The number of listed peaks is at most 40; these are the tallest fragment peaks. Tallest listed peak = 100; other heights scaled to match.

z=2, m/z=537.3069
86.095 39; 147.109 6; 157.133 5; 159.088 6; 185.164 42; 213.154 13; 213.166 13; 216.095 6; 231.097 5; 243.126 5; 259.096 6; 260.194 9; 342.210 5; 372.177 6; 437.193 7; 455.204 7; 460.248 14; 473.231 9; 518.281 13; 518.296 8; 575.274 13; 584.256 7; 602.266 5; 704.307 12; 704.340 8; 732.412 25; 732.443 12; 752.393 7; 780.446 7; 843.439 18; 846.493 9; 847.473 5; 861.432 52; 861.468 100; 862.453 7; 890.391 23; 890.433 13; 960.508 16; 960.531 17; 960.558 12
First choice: IVETIEELK
Probability correct: 99%
Close rivals: n/a
PTMs: none
Elemental formula: C48H84N10O17
Error: -2.2 ppm
Matched intensity: 46%
Bond coverage: 5 of 8
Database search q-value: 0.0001
Protein: Zinc finger MYM-type protein 3 (ZMYM3, Q14202)
Location: 912-920
Species: Homo sapiens
Precursor neutral mass: 1072.599 Da
Matched peaks: 260.194 [y(2) +LK], 518.281 [y(4) +EE], 732.412 [y(6) +TI], 861.468 [y(7) +E], 960.531 [y(8) +V], 843.439 [y(7)-18], 185.164 [a(2)], 231.097 [internal-ET], 372.177 [internal-IEE], 86.095 [imm L/I]

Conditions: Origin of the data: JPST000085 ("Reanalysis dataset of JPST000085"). Derived from Homo sapiens. Digested with trypsin. Source instrument: TripleTOF 5600.